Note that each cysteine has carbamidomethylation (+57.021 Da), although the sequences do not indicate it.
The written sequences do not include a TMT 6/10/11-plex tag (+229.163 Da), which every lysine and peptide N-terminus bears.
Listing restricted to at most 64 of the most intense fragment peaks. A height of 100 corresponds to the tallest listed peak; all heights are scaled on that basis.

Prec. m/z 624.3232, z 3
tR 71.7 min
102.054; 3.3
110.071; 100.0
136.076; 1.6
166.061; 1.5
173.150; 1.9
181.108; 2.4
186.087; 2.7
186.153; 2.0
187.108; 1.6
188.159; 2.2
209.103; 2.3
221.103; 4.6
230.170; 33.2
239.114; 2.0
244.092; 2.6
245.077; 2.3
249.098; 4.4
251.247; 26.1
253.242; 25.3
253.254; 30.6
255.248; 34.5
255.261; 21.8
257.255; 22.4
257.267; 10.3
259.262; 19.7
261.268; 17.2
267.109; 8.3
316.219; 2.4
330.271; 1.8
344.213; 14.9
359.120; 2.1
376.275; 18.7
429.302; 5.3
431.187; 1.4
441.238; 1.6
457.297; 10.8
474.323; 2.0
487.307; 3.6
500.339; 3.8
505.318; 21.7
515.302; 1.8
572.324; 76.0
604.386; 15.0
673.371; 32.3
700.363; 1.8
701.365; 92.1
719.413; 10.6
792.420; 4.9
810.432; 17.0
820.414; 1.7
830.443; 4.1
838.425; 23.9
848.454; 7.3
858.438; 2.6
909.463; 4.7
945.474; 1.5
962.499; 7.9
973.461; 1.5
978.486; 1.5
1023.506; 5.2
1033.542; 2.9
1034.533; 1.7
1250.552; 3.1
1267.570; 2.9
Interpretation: NIDEHANEDVEK (confidence 99%)
Mods: only the fixed ones
Molecular formula: C73[13C]8H129N19[15N]2O29
Calculated monoisotopic mass: 1869.9474 Da
Precursor error: +0.2 ppm
Matched intensity: 69%
Protein match: Ras-related protein Rab-10 (MGAL_10B063610, A0A8B6E2U8)
Stretches of unproven order: none
Marked peaks: 102.054 imm. E, 110.071 imm. H, 181.108 internal-HA-CO, 186.087 internal-AN, 209.103 internal-HA, 230.170 cleaved tag, 239.114 internal-EH-CO, 244.092 internal-NE, 245.077 internal-DE, 249.098 internal-EH-H2O, 267.109 internal-EH, 316.219 a1, 344.213 b1, 359.120 internal-NED, 376.275 y1, 429.302 a2, 457.297 b2, 487.307 y2-H2O, 505.318 y2, 572.324 b3, 604.386 y3, 673.371 a4, 701.365 b4, 719.413 y4, 810.432 a5, 820.414 b5-H2O, 830.443 y5-H2O, 838.425 b5, 848.454 y5, 909.463 b6, 945.474 y6-NH3, 962.499 y6, 1023.506 b7, 1033.542 y7, 1250.552 b9-NH3, 1267.570 b9

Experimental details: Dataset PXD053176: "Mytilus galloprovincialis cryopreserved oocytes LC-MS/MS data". Species: Mytilus galloprovincialis. Recorded for this sample: material: oocytes; multiplexed conditions: seawater control, DMSO 1.5 M, ethylene glycol 1.5 M, each cryoprotectant with flash freezing or monitored slow freezing; fraction: 1. Digestion protease: trypsin. MS instrument: LTQ Orbitrap Elite.